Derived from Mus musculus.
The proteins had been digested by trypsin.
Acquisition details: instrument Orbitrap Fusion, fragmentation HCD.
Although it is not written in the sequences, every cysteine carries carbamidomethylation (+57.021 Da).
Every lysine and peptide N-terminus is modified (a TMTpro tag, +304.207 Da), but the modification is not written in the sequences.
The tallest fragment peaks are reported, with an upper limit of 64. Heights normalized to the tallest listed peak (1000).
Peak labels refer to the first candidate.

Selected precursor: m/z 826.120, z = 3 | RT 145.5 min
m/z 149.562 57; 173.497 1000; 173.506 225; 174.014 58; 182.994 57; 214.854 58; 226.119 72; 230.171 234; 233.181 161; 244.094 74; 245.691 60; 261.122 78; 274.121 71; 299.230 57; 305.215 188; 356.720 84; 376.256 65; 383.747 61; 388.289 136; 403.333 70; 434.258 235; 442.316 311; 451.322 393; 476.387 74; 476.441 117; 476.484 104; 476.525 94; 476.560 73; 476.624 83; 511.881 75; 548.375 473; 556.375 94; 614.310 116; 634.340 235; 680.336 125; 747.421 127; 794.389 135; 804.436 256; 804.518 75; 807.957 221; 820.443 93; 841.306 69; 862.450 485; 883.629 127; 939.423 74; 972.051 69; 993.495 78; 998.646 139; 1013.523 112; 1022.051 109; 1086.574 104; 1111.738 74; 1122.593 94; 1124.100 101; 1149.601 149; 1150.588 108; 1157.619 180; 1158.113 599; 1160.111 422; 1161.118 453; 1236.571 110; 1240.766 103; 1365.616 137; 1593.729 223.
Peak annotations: 451.322 y1 +K, 883.629 y2 +K, 442.316 y2(2+), 998.646 y3 +D, 1111.738 y4 +L, 556.375 y4(2+), 1240.766 y5 +E, 807.957 y8(2+) +MNE, 1022.051 y12(2+), 434.258 b1 +E, 634.340 b3 +AE, 747.421 b4 +L, 862.450 b5 +D, 993.495 b6 +M, 1236.571 b8 +NE, 1365.616 b9 +E, 1593.729 b11 +LD, 1013.523 b12(2+) +K, 820.443 p-17(3+), 305.215 whole tag
Candidate peptides:
#1 EAELDMNEELDKK - 99%
Explained intensity: 34%
Bond coverage: 10 of 12
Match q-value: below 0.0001
Species: Mus musculus
Neutral mass: 2475.338 Da
Stretches of unproven order: A2-E3, N7-E8